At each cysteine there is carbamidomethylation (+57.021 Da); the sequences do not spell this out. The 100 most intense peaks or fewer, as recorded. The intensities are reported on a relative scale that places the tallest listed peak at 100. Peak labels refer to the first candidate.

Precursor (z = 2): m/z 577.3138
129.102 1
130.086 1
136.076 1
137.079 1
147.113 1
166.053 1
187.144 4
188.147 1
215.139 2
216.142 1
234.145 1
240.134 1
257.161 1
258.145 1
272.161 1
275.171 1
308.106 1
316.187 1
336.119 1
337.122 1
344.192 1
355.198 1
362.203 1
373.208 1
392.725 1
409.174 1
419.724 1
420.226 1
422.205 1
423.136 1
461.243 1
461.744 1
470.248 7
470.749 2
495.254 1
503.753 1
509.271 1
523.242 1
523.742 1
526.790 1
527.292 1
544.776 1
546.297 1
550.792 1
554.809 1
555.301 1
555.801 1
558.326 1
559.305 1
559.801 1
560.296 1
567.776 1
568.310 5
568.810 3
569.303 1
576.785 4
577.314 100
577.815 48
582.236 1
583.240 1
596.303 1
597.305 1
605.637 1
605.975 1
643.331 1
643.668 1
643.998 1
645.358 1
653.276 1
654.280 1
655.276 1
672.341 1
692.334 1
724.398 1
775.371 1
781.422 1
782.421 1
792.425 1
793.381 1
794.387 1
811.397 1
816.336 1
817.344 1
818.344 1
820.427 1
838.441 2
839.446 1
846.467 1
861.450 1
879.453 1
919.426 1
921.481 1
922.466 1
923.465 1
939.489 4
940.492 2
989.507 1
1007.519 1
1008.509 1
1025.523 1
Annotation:
y1 +K	147.113
y2 +Q	275.171
y3 +S	362.203
y4 +F	509.271
y5 +S	596.303
y6 +K	724.398
y7 +G	781.422
y8 +G	838.441
y8++	419.724
y9 +T	939.489
y9++	470.248
y10++ +L	526.790
b2 +TL	215.139
b3 +T	316.187
b4 +G	373.208
b6 +GK	558.326
b7 +S	645.358
b8 +F	792.425
b9 +S	879.453
b10 +Q	1007.519
y1-H2O	129.102
y1-NH3	130.086
y2-H2O	257.161
y2-NH3	258.145
y3-H2O	344.192
y8-H2O	820.427
y9-H2O	921.481
y9-NH3	922.466
y9-H2O++	461.243
b4-H2O	355.198
b9-H2O	861.450
b10-H2O	989.507
b10-H2O++	495.254
a2	187.144
p-H2O++	568.310
p++	577.314
internal LTG	272.161
internal GKSF	420.226
a2 iso1	188.147
b2 iso1	216.142
y9-H2O++ iso1	461.744
y9++ iso1	470.749
y10++ iso1	527.292
p-H2O++ iso1	568.810
p++ iso1	577.815
y5 iso1	597.305
y7 iso1	782.421
y8 iso1	839.446
y9-NH3 iso1	923.465
y9 iso1	940.492
First choice: TLTGGKSFSQK (confident)
Error: -0.7 ppm
Bond coverage: 10 of 10
Neutral mass: 1152.613 Da

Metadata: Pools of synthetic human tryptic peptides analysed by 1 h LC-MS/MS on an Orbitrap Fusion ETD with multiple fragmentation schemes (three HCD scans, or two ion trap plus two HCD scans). Recorded for this sample: run type: standard. The method of fragmentation was HCD. The peptides are synthetic standards.